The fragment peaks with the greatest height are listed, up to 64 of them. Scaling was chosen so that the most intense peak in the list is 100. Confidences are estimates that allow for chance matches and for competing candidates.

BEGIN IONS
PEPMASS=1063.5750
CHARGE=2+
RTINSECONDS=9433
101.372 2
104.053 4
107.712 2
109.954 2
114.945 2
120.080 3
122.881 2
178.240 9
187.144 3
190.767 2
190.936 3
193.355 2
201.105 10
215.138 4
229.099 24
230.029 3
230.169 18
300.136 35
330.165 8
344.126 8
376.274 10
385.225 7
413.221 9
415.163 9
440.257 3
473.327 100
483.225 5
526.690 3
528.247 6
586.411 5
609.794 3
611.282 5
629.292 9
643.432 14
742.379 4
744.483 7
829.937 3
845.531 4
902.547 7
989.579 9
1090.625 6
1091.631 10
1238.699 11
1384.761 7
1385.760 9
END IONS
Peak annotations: y1 (376.27) | y2 (473.33) | y3 (586.41) | y4 (643.43) | y5 (744.48) | y6 (845.53) | y7 (902.55) | y8 (989.58) | y9 (1090.63) | y11 (1384.76) | b2 (215.14) | b3 (330.17) | b6 (629.29) | b7 (742.38) | b6-H2O (611.28) | a2 (187.14) | int. PM-CO (201.11) | int. PM (229.10) | int. PMA (300.14) | int. DPM (344.13) | int. PMAI (413.22) | int. DPMA (415.16) | int. FFTS (483.23) | immonium M (104.05) | immonium F (120.08) | tag ion (230.17) | y11 iso1 (1385.76)
Interpretation: TLDPMAIFFTSGTTGLPK[TMT6plex] (99%)
Calculated monoisotopic mass: 2125.1332 Da
Backbone bonds with an ion: 13 of 17
Source protein: medium-chain acyl-CoA ligase (ACSM1, A0ABI7Z394)
Taxon: Felis catus
Neutral mass: 2125.135 Da

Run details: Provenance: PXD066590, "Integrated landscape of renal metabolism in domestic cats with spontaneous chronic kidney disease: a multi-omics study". The sample was prepared from Felis catus. Recorded for this sample: material: kidney cortex. For digestion, trypsin was used. Spectra from Orbitrap Fusion Lumos.